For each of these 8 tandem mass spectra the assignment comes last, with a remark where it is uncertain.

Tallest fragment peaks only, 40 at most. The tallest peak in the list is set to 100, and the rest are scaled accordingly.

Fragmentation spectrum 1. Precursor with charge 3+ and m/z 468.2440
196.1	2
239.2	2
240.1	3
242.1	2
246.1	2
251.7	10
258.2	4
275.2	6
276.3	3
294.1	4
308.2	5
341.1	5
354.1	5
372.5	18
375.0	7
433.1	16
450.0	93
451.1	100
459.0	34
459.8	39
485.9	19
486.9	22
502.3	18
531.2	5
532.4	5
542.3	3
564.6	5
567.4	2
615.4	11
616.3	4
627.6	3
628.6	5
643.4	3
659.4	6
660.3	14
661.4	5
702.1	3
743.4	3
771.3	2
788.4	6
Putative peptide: HHVQIQQQQQ[+0.9840]K (60%); else HHVQIQQQQ[+0.9840]QK (15%); else HHVQIQQQ[+0.9840]QQK (10%); else HHVQIQQ[+0.9840]QQQK (10%)
Too few site-determining ions to place the modification firmly.
Fragment annotation, assuming the first:
196.1	2	?
239.2	2	?
240.1	3	?
242.1	2	?
246.1	2	?
251.7	10	b4++
258.2	4	?
275.2	6	b2
276.3	3	?
294.1	4	?
308.2	5	b5++
341.1	5	?
354.1	5	?
372.5	18	b6++
375.0	7	?
433.1	16	?
450.0	93	?
451.1	100	y7++
459.0	34	?
459.8	39	?
485.9	19	?
486.9	22	?
502.3	18	b4
531.2	5	?
532.4	5	y4
542.3	3	?
564.6	5	?
567.4	2	?
615.4	11	b5
616.3	4	b5 isotope
627.6	3	?
628.6	5	?
643.4	3	?
659.4	6	?
660.3	14	y5
661.4	5	y5 isotope
702.1	3	?
743.4	3	b6
771.3	2	?
788.4	6	y6

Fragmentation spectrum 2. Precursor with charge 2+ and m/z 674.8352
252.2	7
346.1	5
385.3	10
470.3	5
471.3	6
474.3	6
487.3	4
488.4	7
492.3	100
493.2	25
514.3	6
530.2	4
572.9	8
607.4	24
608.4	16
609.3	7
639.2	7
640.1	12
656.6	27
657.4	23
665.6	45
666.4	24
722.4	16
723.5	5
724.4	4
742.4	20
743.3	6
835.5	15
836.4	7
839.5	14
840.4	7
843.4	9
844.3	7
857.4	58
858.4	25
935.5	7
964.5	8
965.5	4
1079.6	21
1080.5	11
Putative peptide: [+27.9949]-IKDEIDDPFTK (80%); else IK[+27.9949]DEIDDPFTK (5%)
Too few site-determining ions to place the modification firmly.
Fragment annotation, assuming the first:
252.2	7	b2-H2O
346.1	5	?
385.3	10	b3
470.3	5	?
471.3	6	?
474.3	6	y4-H2O
487.3	4	?
488.4	7	?
492.3	100	y4
493.2	25	y4 isotope
514.3	6	b4
530.2	4	?
572.9	8	?
607.4	24	y5
608.4	16	?
609.3	7	?
639.2	7	?
640.1	12	?
656.6	27	?
657.4	23	?
665.6	45	prec-H2O++
666.4	24	?
722.4	16	y6
723.5	5	y6 isotope
724.4	4	?
742.4	20	b6
743.3	6	b6 isotope
835.5	15	y7
836.4	7	y7 isotope
839.5	14	b7-H2O
840.4	7	?
843.4	9	?
844.3	7	?
857.4	58	b7
858.4	25	b7 isotope
935.5	7	?
964.5	8	y8
965.5	4	y8 isotope
1079.6	21	y9
1080.5	11	y9 isotope

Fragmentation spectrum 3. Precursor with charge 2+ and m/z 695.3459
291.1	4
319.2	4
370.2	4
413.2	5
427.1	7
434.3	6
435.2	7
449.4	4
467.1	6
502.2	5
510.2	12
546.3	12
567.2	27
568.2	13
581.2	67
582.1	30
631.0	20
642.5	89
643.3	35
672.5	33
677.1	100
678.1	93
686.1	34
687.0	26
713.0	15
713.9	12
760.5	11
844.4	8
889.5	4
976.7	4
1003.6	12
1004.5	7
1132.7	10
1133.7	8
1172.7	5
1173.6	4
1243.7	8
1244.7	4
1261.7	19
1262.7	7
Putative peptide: KEENETIS[+27.9949]NVAK (85%)
Chemical formula: C57H96N16O24
Fragment annotation:
291.1	4	?
319.2	4	?
370.2	4	b3-NH3
413.2	5	?
427.1	7	?
434.3	6	?
435.2	7	?
449.4	4	?
467.1	6	?
502.2	5	?
510.2	12	?
546.3	12	y5
567.2	27	y10++
568.2	13	?
581.2	67	?
582.1	30	?
631.0	20	?
642.5	89	?
643.3	35	?
672.5	33	?
677.1	100	?
678.1	93	?
686.1	34	prec-H2O++
687.0	26	?
713.0	15	?
713.9	12	?
760.5	11	y7
844.4	8	b7
889.5	4	y8
976.7	4	?
1003.6	12	y9
1004.5	7	y9 isotope
1132.7	10	y10
1133.7	8	y10 isotope
1172.7	5	b10
1173.6	4	b10 isotope
1243.7	8	b11
1244.7	4	?
1261.7	19	y11
1262.7	7	y11 isotope

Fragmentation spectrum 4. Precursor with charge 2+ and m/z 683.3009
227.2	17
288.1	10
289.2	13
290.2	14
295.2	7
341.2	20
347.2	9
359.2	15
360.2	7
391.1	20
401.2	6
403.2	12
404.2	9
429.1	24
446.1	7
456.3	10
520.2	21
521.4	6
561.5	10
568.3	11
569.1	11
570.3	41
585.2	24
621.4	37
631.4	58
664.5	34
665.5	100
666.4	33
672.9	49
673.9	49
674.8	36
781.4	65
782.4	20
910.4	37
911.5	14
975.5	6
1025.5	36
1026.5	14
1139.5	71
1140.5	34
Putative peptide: LLNDEC[+57.0215]TES[+27.9949]TR (60%); else LLNDEC[+57.0215]TEST[+27.9949]R (25%)
Too few site-determining ions to place the modification firmly.
Fragment annotation, assuming the first:
227.2	17	b2
288.1	10	?
289.2	13	?
290.2	14	?
295.2	7	?
341.2	20	b3
347.2	9	?
359.2	15	?
360.2	7	?
391.1	20	y3
401.2	6	?
403.2	12	?
404.2	9	?
429.1	24	?
446.1	7	?
456.3	10	b4
520.2	21	y4
521.4	6	y4 isotope
561.5	10	y9-H2O++
568.3	11	b5-NH3
569.1	11	?
570.3	41	y9++
585.2	24	b5
621.4	37	y5
631.4	58	?
664.5	34	?
665.5	100	?
666.4	33	?
672.9	49	?
673.9	49	prec-H2O++
674.8	36	?
781.4	65	y6
782.4	20	y6 isotope
910.4	37	y7
911.5	14	y7 isotope
975.5	6	b8
1025.5	36	y8
1026.5	14	y8 isotope
1139.5	71	y9
1140.5	34	y9 isotope

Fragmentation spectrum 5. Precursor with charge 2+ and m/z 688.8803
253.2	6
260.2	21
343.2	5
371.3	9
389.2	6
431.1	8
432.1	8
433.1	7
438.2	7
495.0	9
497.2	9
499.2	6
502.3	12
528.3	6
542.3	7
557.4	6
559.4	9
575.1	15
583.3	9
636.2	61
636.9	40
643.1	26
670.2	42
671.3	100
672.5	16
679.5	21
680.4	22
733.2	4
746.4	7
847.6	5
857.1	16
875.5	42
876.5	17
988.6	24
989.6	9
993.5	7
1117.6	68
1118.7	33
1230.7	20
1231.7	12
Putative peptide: LRQQYE[+57.0215]IELK (15%); else [+57.0215]-LRQQYEIELK (15%)
Too few site-determining ions to place the modification firmly.
Fragment annotation, assuming the first:
253.2	6	b2-NH3
260.2	21	y2
343.2	5	?
371.3	9	y3-H2O
389.2	6	y3
431.1	8	?
432.1	8	?
433.1	7	?
438.2	7	b6++
495.0	9	b7++
497.2	9	?
499.2	6	?
502.3	12	y4
528.3	6	?
542.3	7	?
557.4	6	?
559.4	9	b8++
575.1	15	?
583.3	9	?
636.2	61	?
636.9	40	?
643.1	26	?
670.2	42	?
671.3	100	?
672.5	16	?
679.5	21	?
680.4	22	?
733.2	4	?
746.4	7	?
847.6	5	a6
857.1	16	?
875.5	42	b6
876.5	17	b6 isotope
988.6	24	b7
989.6	9	b7 isotope
993.5	7	?
1117.6	68	b8
1118.7	33	b8 isotope
1230.7	20	b9
1231.7	12	b9 isotope

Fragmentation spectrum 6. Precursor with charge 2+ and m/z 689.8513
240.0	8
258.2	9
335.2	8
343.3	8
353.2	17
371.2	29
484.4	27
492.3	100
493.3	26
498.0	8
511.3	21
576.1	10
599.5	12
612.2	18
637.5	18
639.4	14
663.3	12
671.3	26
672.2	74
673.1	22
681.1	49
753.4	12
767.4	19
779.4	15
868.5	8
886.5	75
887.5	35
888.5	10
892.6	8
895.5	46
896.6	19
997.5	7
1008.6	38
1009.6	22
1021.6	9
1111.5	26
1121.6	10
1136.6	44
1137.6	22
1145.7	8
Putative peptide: [+42.0106]-NTLLQQQNYSK (85%)
Chemical formula: C59H95N17O21
Fragment annotation:
240.0	8	?
258.2	9	b2
335.2	8	?
343.3	8	a3
353.2	17	b3-H2O
371.2	29	b3
484.4	27	b4
492.3	100	?
493.3	26	?
498.0	8	?
511.3	21	y4
576.1	10	?
599.5	12	?
612.2	18	y10++
637.5	18	?
639.4	14	y5
663.3	12	?
671.3	26	?
672.2	74	?
673.1	22	?
681.1	49	prec-H2O++
753.4	12	?
767.4	19	y6
779.4	15	?
868.5	8	b7
886.5	75	?
887.5	35	?
888.5	10	?
892.6	8	?
895.5	46	y7
896.6	19	y7 isotope
997.5	7	?
1008.6	38	y8
1009.6	22	y8 isotope
1021.6	9	?
1111.5	26	?
1121.6	10	y9
1136.6	44	?
1137.6	22	?
1145.7	8	b9

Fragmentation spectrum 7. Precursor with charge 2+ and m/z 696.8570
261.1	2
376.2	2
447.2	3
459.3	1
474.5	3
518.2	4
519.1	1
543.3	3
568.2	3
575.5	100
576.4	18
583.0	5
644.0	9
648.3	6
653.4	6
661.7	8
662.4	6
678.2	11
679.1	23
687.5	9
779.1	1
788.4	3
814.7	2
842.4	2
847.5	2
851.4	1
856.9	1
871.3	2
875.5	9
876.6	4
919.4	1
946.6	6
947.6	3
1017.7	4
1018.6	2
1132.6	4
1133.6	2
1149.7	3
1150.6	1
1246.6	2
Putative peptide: M[+15.9949]LDAASSQVS[+27.9949]IVK (30%); else M[+15.9949]LDAASS[+27.9949]QVSIVK (5%)
Too few site-determining ions to place the modification firmly.
Fragment annotation, assuming the first:
261.1	2	b2
376.2	2	b3
447.2	3	b4
459.3	1	?
474.5	3	?
518.2	4	b5
519.1	1	b5 isotope
543.3	3	?
568.2	3	?
575.5	100	?
576.4	18	?
583.0	5	?
644.0	9	?
648.3	6	?
653.4	6	?
661.7	8	?
662.4	6	?
678.2	11	?
679.1	23	?
687.5	9	?
779.1	1	?
788.4	3	y7
814.7	2	?
842.4	2	?
847.5	2	?
851.4	1	?
856.9	1	?
871.3	2	?
875.5	9	y8
876.6	4	y8 isotope
919.4	1	b9
946.6	6	y9
947.6	3	y9 isotope
1017.7	4	y10
1018.6	2	y10 isotope
1132.6	4	y11
1133.6	2	y11 isotope
1149.7	3	?
1150.6	1	?
1246.6	2	b12

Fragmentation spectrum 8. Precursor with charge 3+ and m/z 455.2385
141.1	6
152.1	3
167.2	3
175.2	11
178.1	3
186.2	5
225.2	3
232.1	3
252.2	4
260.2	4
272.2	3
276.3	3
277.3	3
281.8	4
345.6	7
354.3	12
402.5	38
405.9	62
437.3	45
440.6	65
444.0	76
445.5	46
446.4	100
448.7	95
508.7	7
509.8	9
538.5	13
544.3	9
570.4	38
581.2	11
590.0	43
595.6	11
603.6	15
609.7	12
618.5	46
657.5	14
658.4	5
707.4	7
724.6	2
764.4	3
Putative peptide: [+57.0215]-KC[+57.0215]VVIHNGSHR (50%); else K[+57.0215]C[+57.0215]VVIHNGSHR (25%)
Too few site-determining ions to place the modification firmly.
Fragment annotation, assuming the first:
141.1	6	?
152.1	3	?
167.2	3	?
175.2	11	y1
178.1	3	?
186.2	5	b1
225.2	3	?
232.1	3	?
252.2	4	?
260.2	4	?
272.2	3	?
276.3	3	?
277.3	3	?
281.8	4	?
345.6	7	?
354.3	12	y6++
402.5	38	?
405.9	62	?
437.3	45	?
440.6	65	?
444.0	76	?
445.5	46	?
446.4	100	?
448.7	95	?
508.7	7	?
509.8	9	y9++
538.5	13	?
544.3	9	b4
570.4	38	y5
581.2	11	?
590.0	43	y10++
595.6	11	b10++
603.6	15	?
609.7	12	?
618.5	46	?
657.5	14	b5
658.4	5	b5 isotope
707.4	7	y6
724.6	2	?
764.4	3	?

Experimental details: The biological material was derived from Saccharomyces cerevisiae. Enzyme used for proteolysis: trypsin. Note that the instrument was Orbitrap Fusion. The fragment scans are low resolution (about ±0.5 m/z).